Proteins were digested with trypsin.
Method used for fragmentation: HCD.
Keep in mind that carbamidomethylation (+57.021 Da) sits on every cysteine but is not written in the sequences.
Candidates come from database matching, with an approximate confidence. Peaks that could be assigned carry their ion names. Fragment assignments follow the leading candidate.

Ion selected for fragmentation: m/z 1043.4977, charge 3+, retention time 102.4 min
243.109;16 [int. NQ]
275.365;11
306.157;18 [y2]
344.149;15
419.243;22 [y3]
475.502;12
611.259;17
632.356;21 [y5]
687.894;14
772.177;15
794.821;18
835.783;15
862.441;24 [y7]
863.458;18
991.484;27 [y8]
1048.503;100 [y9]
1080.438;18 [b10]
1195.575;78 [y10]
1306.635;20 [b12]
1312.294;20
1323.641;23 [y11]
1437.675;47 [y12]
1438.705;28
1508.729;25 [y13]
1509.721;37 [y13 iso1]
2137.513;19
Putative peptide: GFSTDTQLDDIIQWANQFGETENVLMR (prob. 0.90)
Modifications: none
Molecular formula: C136H206N36O47S
Matched intensity: 70%
Neutral mass: 3127.471 Da
Order not fixed by the main ion series: G1-D10, Q13-W14, T21-E22, N23-V24, M26-R27